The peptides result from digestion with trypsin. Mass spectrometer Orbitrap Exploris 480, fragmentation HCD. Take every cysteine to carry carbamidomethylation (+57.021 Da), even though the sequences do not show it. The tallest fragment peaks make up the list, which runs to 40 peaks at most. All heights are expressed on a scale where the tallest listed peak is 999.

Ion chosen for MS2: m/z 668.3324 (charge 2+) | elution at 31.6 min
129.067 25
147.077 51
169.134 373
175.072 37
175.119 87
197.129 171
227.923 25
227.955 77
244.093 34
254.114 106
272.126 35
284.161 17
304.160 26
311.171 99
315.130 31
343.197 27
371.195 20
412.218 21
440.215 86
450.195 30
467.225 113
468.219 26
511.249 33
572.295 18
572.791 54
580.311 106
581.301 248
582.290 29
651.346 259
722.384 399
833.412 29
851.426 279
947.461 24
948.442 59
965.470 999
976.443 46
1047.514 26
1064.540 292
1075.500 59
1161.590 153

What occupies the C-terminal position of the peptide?
R, arginine.

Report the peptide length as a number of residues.
The peptide is 12 residues long.

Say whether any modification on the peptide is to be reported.
No, there is none to report.

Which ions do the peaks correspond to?
147.077 (a2); 169.134 (int(PV-CO)); 175.072 (b2); 175.119 (y1); 197.129 (int(PV)); 244.093 (int(NE)); 254.114 (b3-H2O); 272.126 (b3); 284.161 (int(SPV)); 304.160 (y2); 311.171 (int(PVN)); 315.130 (int(NEA)); 343.197 (a4); 371.195 (b4); 440.215 (int(PVNE)); 450.195 (y3-NH3); 467.225 (y3); 511.249 (int(PVNEA)); 572.295 (y10-H2O 2+); 572.791 (y10-NH3 2+); 580.311 (y4); 581.301 (y10 2+); 582.290 (int(PVNEAA)); 651.346 (y5); 722.384 (y6); 833.412 (y7-H2O); 851.426 (y7); 947.461 (y8-H2O); 948.442 (y8-NH3); 965.470 (y8); 1047.514 (y9-NH3); 1064.540 (y9); 1161.590 (y10)

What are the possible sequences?
SSPVNEAALYER (99%)

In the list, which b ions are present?
b2, b3 and b4.

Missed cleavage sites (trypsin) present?
The peptide contains none.

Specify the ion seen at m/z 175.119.
The peak at m/z 175.119 is assigned to y1, which represents the last residue (R), charge 1+.